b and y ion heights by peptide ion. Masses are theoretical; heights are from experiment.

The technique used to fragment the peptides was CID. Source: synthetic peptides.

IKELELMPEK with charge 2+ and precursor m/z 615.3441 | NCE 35
242.186; 15 b2
276.155; 2 y2
307.181; 1 b5^2
309.170; 1 y5^2
371.229; 18 b3
373.208; 42 y3
429.244; 3 b7^2
430.233; 2 y7^2
484.313; 11 b4
504.249; 27 y4
542.291; 1 b9^2
558.802; 45 y9^2
613.356; 1 b5
726.440; 16 b6
746.375; 22 y6
857.480; 35 b7
859.459; 33 y7
954.533; 2 b8
988.502; 100 y8
1083.575; 8 b9
1116.597; 2 y9

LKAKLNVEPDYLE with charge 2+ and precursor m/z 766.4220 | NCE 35
242.186; 3 b2
261.145; 5 y2
313.223; 2 b3
384.261; 1 b7^2
424.208; 6 y3
441.318; 6 b4
448.782; 1 b8^2
539.235; 1 y4
554.402; 9 b5
610.314; 1 y10^2
636.288; 100 y5
636.353; 100 b11^2
645.832; 1 y11^2
668.445; 9 b6
692.895; 99 b12^2
864.399; 6 y7
896.556; 86 b8
978.441; 8 y8
993.609; 3 b9
1091.526; 6 y9
1108.636; 21 b10
1219.620; 3 y10
1271.699; 15 b11
1290.658; 17 y11
1384.783; 2 b12

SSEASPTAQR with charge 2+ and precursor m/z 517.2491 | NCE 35
175.071; 9 b2
175.119; 9 y1
303.178; 9 y2
304.114; 12 b3
330.177; 2 y6^2
365.696; 1 y7^2
374.215; 6 y3
375.151; 24 b4
430.217; 23 y8^2
462.183; 40 b5
475.262; 3 y4
559.236; 2 b6
572.315; 100 y5
659.347; 62 y6
660.284; 18 b7
730.384; 31 y7
731.321; 13 b8
859.379; 12 b9
859.427; 12 y8

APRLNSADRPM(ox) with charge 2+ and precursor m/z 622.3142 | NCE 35
263.106; 13 y2
303.139; 1 y5^2
320.182; 2 b6^2
325.198; 5 b3
346.655; 1 y6^2
413.214; 1 b8^2
419.207; 45 y3
438.282; 4 b4
460.219; 1 y8^2
491.265; 82 b9^2
534.234; 4 y4
538.269; 17 y9^2
539.791; 20 b10^2
552.325; 7 b5
586.796; 5 y10^2
605.271; 32 y5
639.357; 3 b6
692.303; 6 y6
710.394; 4 b7
806.346; 6 y7
825.421; 100 b8
919.430; 10 y8
981.522; 4 b9
1075.531; 2 y9
1078.575; 5 b10

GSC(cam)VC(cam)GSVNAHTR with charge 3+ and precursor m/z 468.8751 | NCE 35
145.061; 1 b2
175.119; 1 y1
207.116; 1 y3^2
242.635; 1 y4^2
276.167; 2 y2
299.656; 2 y5^2
305.091; 8 b3
349.191; 1 y6^2
392.707; 2 y7^2
404.160; 8 b4
413.226; 1 y3
421.217; 100 y8^2
484.263; 2 y4
501.233; 70 y9^2
550.767; 45 y10^2
564.190; 4 b5
565.229; 1 b11^2
598.306; 3 y5
615.753; 2 b12^2
621.212; 2 b6
630.782; 48 y11^2
674.298; 1 y12^2
697.374; 1 y6
708.244; 1 b7
784.406; 1 y7
807.312; 1 b8
841.427; 1 y8
921.355; 1 b9
992.392; 1 b10
1001.458; 1 y9

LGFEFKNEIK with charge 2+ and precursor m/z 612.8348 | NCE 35
171.113; 1 b2
260.197; 42 y2
316.192; 1 y5^2
318.181; 7 b3
389.239; 4 y3
389.727; 4 y6^2
418.719; 1 b7^2
447.224; 12 b4
454.248; 2 y7^2
483.240; 4 b8^2
503.282; 25 y4
527.782; 67 y8^2
539.782; 2 b9^2
556.293; 79 y9^2
594.292; 11 b5
631.377; 26 y5
722.387; 7 b6
778.446; 63 y6
836.430; 5 b7
907.488; 31 y7
965.473; 100 b8
1054.557; 7 y8
1078.557; 45 b9
1111.578; 4 y9

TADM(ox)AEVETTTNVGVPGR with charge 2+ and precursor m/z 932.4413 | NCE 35
288.119; 1 b3
329.193; 89 y3
428.262; 12 y4
435.154; 1 b4
485.283; 34 y5
501.272; 1 y10^2
506.192; 1 b5
584.352; 12 y6
615.328; 1 y12^2
635.234; 5 b6
698.394; 12 y7
715.368; 1 y14^2
734.303; 9 b7
799.442; 17 y8
846.399; 2 y16^2
863.345; 7 b8
881.917; 1 y17^2
900.490; 19 y9
964.393; 4 b9
1001.537; 20 y10
1065.440; 5 b10
1130.580; 29 y11
1166.488; 2 b11
1229.648; 13 y12
1280.531; 5 b12
1358.691; 5 y13
1379.599; 32 b13
1429.728; 2 y14
1436.621; 9 b14
1535.689; 100 b15
1576.764; 1 y15
1632.742; 1 b16
1689.764; 2 b17
1691.791; 1 y16